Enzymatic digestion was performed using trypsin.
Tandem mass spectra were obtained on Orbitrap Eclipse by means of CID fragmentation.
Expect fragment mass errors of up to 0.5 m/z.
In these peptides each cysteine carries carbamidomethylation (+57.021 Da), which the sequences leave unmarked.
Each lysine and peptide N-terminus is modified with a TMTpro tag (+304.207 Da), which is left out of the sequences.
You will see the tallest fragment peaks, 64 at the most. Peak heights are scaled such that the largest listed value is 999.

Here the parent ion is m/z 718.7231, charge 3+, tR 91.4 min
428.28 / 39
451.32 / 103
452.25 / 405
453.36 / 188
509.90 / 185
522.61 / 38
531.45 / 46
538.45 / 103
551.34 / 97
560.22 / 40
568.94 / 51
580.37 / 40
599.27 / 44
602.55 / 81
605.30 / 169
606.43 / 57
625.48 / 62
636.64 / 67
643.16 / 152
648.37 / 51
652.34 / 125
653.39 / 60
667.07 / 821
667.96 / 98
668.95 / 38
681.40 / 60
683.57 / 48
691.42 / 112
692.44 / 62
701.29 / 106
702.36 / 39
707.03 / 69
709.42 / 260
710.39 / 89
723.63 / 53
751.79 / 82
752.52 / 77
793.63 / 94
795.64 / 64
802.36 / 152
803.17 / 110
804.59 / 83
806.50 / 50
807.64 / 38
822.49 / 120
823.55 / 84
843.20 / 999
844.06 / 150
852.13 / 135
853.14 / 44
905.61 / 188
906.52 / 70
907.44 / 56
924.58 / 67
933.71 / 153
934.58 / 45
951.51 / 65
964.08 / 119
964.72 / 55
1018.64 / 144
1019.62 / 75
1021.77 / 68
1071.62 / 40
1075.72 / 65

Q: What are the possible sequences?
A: LLDCVLGQEIGTVYNR (secure)

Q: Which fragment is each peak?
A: 452.25 = y3 +YNR, 551.34 = y4 +V, 652.34 = y5 +T, 709.42 = y6 +G, 822.49 = y7 +I, 951.51 = y8 +E, 568.94 = y10(2+) +GQ, 625.48 = y11(2+) +L, 531.45 = b2 +LL, 806.50 = b4 +DC, 905.61 = b5 +V, 1018.64 = b6 +L, 1075.72 = b7 +G, 602.55 = b8(2+) +Q, 667.07 = b9(2+) +E, 802.36 = b12(2+) +IGT, 852.13 = b13(2+) +V, 933.71 = b14(2+) +Y, 691.42 = y6-H2O, 793.63 = b12-H2O(2+), 843.20 = b13-H2O(2+), 653.39 = y5 isotope, 710.39 = y6 isotope, 906.52 = b5 isotope, 1019.62 = b6 isotope

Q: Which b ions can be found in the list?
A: b2, b4, b5, b6, b7, b8, b9, b12, b13 and b14.

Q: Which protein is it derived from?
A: Metal transporter CNNM2 (CNNM2, Q9H8M5), residues 396 to 411.